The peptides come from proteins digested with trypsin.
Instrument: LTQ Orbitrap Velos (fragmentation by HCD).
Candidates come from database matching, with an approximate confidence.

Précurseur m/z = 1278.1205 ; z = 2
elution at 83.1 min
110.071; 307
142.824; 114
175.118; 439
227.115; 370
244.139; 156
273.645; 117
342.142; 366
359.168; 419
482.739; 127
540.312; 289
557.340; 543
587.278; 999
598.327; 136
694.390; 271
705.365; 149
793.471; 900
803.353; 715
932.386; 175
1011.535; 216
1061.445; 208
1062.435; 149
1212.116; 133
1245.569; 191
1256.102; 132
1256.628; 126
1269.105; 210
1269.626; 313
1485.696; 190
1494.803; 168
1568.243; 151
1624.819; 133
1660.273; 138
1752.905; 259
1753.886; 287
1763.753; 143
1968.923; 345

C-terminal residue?
R = arginine.

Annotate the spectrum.
175.118 y1 +R | 557.340 y5 | 694.390 y6 +H | 793.471 y7 +V | 1011.535 y8 +W(+31.99) | 1494.803 y13 | 1752.905 y15 +EE | 244.139 b2 +SR | 359.168 b3 +D | 587.278 b5 +ID | 803.353 b7 +TD | 932.386 b8 +E | 1061.445 b9 +E | 1245.569 b11 +LA | 540.312 y5-17 | 227.115 b2-17 | 342.142 b3-17 | 1269.105 parent-18^2 | 1269.626 parent-17^2 | 110.071 H immonium

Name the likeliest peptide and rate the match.
- SRDIDTDEELAAVEW(+31.99)VHPTAIR, 90%

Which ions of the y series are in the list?
y1, y5, y6, y7, y8, y13 and y15.

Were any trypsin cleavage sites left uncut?
1 altogether: after R2.

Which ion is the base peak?
At m/z 587.278: b5, corresponding to the first 5 residues (SRDID), charge 1+.

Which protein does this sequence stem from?
NUDIX domain-containing protein (JK351_12485, A0A8T5C3S2), residues 93 to 114.